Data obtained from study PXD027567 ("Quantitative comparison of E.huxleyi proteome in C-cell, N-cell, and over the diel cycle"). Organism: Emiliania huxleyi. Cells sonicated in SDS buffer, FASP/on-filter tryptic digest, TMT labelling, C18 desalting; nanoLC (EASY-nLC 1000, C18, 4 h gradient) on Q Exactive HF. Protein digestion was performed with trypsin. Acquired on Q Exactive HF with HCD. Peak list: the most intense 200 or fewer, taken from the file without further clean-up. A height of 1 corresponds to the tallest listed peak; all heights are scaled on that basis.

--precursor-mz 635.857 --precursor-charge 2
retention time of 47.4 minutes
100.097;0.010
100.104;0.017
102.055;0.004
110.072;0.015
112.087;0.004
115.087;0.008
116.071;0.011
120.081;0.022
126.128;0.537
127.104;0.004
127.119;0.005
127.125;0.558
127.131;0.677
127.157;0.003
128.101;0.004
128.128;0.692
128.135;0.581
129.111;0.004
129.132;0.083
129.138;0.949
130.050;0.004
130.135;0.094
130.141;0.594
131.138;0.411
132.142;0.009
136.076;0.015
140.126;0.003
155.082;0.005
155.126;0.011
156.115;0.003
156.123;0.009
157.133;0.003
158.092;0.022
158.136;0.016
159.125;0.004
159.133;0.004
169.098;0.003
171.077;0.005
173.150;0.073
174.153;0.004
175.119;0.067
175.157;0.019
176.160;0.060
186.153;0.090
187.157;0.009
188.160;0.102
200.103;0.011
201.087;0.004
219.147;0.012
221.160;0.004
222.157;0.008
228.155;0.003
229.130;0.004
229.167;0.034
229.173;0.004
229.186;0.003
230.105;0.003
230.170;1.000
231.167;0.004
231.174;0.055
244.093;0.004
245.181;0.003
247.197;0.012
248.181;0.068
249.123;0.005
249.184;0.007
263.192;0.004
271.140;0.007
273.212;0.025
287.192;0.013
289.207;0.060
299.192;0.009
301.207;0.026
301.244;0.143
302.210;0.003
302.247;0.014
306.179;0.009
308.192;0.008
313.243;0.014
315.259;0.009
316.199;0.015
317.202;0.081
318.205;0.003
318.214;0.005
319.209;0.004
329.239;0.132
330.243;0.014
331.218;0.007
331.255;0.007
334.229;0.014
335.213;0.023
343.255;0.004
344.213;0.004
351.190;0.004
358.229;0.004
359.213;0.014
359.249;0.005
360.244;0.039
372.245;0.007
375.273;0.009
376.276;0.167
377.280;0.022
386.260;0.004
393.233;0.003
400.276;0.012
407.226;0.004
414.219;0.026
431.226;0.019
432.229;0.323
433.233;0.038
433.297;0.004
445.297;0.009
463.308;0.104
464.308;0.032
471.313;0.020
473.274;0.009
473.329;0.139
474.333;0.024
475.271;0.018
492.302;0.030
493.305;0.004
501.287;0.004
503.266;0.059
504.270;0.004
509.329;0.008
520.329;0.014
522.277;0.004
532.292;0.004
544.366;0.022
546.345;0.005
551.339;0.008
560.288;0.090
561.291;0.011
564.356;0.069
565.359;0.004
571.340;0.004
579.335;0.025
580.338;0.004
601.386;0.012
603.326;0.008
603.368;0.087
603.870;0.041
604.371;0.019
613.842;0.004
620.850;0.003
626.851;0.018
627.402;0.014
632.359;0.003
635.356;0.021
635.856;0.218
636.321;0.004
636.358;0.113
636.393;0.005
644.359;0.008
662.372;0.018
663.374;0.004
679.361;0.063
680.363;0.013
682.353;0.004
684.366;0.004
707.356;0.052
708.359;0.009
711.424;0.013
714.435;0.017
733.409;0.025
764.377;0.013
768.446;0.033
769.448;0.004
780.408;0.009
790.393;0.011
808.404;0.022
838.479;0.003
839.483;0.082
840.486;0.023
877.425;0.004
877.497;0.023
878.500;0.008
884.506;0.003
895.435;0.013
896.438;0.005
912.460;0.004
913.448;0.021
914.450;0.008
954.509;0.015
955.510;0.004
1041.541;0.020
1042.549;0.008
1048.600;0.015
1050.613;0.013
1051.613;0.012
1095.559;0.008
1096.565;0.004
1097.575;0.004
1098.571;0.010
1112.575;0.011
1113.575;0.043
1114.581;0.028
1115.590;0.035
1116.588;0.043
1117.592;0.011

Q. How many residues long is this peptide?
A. 8 residues.

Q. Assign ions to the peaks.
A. 120.081 [imm. F]; 126.128 [reporter ion]; 127.119 [reporter ion]; 127.125 [reporter ion]; 127.131 [reporter ion]; 128.128 [reporter ion]; 128.135 [reporter ion]; 129.132 [reporter ion]; 129.138 [reporter ion]; 130.135 [reporter ion]; 130.141 [reporter ion]; 131.138 [reporter ion]; 132.142 [reporter ion isotope]; 230.170 [whole tag]; 231.174 [whole tag isotope]; 244.093 [internal-DAG]; 289.207 [a1+]; 317.202 [b1+]; 318.205 [b1+ isotope]; 359.249 [y1-NH3+]; 376.276 [y1+]; 377.280 [y1+ isotope]; 414.219 [b2-H2O+]; 432.229 [b2+]; 433.233 [b2+ isotope]; 445.297 [y2-H2O+]; 463.308 [y2+]; 464.308 [y2+ isotope]; 475.271 [a3+]; 503.266 [b3+]; 504.270 [b3+ isotope]; 532.292 [a4+]; 546.345 [y3-H2O+]; 560.288 [b4+]; 561.291 [b4+ isotope]; 564.356 [y3+]; 565.359 [y3+ isotope]; 626.851 [prec-H2O++]; 635.856 [prec++]; 636.358 [prec++ isotope]; 679.361 [a5+]; 680.363 [a5+ isotope]; 707.356 [b5+]; 708.359 [b5+ isotope]; 711.424 [y4+]; 768.446 [y5+]; 769.448 [y5+ isotope]; 780.408 [a6+]; 790.393 [b6-H2O+]; 808.404 [b6+]; 839.483 [y6+]; 840.486 [y6+ isotope]; 877.425 [b7-H2O+]; 895.435 [b7+]; 896.438 [b7+ isotope]; 954.509 [y7+]; 955.510 [y7+ isotope]

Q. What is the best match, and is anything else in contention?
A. (+229.16)-SDAGFTSK(+229.16)
Confidence: confident

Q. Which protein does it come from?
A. 4-hydroxy-3-methylbut-2-en-1-yl diphosphate synthase (ferredoxin), chloroplastic (EHUX00137_LOCUS7998, A0A7S3RUH7), residues 67 to 74 (not unique: other genes encoding it, 2).

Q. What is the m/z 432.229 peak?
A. Ion: b2+. m/z: 432.229. Corresponds to the first 2 residues (SD), charge 1+.